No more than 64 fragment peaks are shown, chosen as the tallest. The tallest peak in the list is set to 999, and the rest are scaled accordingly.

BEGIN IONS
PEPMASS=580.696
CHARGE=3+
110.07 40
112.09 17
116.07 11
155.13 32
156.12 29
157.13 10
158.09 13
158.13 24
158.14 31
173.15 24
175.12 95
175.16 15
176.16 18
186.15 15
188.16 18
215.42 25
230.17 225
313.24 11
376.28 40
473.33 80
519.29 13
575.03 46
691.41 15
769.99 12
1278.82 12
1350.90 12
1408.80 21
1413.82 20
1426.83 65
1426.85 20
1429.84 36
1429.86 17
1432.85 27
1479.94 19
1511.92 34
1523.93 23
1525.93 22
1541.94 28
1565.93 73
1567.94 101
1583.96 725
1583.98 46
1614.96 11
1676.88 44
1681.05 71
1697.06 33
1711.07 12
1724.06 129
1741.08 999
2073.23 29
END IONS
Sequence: (tmt)-GK(tmt)GYK(tmt)GVTSR 90%
Modified residues: a TMT 6/10/11-plex tag on the N-terminus, a TMT 6/10/11-plex tag on K2 and a TMT 6/10/11-plex tag on K5
Formula: C69[13C]12H137N18[15N]3O20
Intensity explained: 14%
Bond coverage: 3 of 9
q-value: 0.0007
Species: Homo sapiens
Matched peaks:
112.09,imm(R-NH3)
158.09,y1-NH3
175.12,y1
230.17,whole tag
519.29,y5
575.03,precursor-NH3³⁺
1278.82,b6
1565.93,b9

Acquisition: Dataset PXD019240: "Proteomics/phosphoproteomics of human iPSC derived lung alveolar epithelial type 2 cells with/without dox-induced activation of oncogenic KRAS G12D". The sample was sourced from Homo sapiens. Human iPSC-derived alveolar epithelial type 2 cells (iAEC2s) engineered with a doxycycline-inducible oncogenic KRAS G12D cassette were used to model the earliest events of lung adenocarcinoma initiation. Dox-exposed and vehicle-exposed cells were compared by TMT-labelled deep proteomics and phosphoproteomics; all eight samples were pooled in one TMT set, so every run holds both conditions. The sample: strain: iPSC line with NKX2-1 GFP and SFTPC tdTomato reporters; material: iPSC-derived alveolar epithelial type 2 cells; genotype: doxycycline-inducible KRAS G12D in AAVS1; extract: whole proteome; tmt mix: doxycycline vs vehicle. Proteolytic enzyme: trypsin. The instrument in this experiment was Q Exactive HF-X. Fragments with a clear isotope pattern were recalculated as singly charged ions.